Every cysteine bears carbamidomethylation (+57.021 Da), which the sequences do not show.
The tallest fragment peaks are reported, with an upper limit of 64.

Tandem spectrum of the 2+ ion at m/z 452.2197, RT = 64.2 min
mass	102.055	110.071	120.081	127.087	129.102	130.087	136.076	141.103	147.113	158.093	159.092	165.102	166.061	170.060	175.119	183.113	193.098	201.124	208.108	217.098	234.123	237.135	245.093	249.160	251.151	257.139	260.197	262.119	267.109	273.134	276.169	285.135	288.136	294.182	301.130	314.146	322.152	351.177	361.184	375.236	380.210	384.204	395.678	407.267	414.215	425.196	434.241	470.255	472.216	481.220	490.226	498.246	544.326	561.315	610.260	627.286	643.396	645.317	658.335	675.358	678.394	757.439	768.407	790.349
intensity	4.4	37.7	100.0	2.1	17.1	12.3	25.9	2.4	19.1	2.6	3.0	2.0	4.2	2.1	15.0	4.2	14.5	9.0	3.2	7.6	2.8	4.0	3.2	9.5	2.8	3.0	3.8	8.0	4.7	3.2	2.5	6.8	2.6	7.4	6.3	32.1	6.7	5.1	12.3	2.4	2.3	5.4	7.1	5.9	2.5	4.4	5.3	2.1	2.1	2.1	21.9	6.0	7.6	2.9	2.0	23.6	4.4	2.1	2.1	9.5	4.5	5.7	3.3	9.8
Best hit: IYHEGER
Reliability: 0.99
Mods: none
Formula: C39H58N12O13
Protein match: Arylphorin (733005, Q1HPP4)
Residues: 677-683
Observed mass: 902.425 Da
Fragment assignments: immonium E (102.055), immonium H (110.071), immonium Y (136.076), y1-NH3 (158.093), y1 (175.119), a2 (249.160), y5++ (314.146), y3 (361.184), y6++ (395.678), b3 (414.215), y4-H2O (472.216), y4 (490.226), y5-NH3 (610.260), y5 (627.286), y6 (790.349)

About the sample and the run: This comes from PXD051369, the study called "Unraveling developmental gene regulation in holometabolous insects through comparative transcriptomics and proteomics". The specimen is from Bombyx mori. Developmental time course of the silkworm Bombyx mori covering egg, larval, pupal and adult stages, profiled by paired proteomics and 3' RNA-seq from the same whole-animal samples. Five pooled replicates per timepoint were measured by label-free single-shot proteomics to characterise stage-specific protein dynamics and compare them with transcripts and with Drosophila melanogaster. Sample conditions: material: whole animal; time: pupa, day 3 post-pupation; stage: pupa. The enzyme used for digestion was trypsin. Instrument and fragmentation method: Orbitrap Exploris 480, HCD.